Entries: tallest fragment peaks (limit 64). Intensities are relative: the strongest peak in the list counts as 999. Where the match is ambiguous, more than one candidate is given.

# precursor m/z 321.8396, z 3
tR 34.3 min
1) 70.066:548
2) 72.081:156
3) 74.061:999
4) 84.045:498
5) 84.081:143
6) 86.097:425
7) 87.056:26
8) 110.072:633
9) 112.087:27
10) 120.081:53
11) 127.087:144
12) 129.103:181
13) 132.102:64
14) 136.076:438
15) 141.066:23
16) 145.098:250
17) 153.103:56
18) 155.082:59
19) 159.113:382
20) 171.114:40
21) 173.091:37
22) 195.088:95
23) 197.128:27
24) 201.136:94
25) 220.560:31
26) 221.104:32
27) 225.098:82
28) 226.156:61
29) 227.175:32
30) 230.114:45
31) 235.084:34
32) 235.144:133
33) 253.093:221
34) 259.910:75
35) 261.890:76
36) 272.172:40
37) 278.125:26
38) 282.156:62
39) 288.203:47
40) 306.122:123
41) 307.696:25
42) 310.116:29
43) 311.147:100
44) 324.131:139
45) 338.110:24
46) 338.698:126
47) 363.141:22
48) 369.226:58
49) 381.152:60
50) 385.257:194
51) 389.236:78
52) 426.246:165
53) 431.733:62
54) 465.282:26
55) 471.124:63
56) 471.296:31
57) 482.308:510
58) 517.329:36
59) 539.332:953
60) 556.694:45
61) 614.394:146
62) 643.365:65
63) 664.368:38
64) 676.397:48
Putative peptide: TADHGPPRL, very strong, 99%
Chemical formula: C41H66N14O13 | Mass error: +3.7 ppm | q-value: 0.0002 | From protein: UPF0598 protein C8orf82 (C8orf82, Q6P1X6) | Position in protein: 119-127 | Observed mass: 962.497 Da
Fragment assignments: 132.10 is y1; 288.20 is y2; 385.26 is y3; 482.31 is y4; 539.33 is y5; 676.40 is y6; 338.70 is y6++; 431.73 is y8++; 173.09 is b2; 465.28 is y4-NH3; 155.08 is b2-H2O; 74.06 is a1; 145.10 is a2; 195.09 is HG internal; 225.10 is DH-CO internal; 253.09 is DH internal; 310.12 is DHG internal; 324.13 is ADH internal; 381.15 is ADHG internal; 70.07 is Imm-P; 86.10 is Imm-L/I; 110.07 is Imm-H; 112.09 is Imm-R-NH3

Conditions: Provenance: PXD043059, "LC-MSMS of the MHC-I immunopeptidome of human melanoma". Sample origin: Homo sapiens. Conditions of this sample: extract: MHC class I immunoprecipitated peptides. The peptides were measured without protease digestion. Run on orbitrap.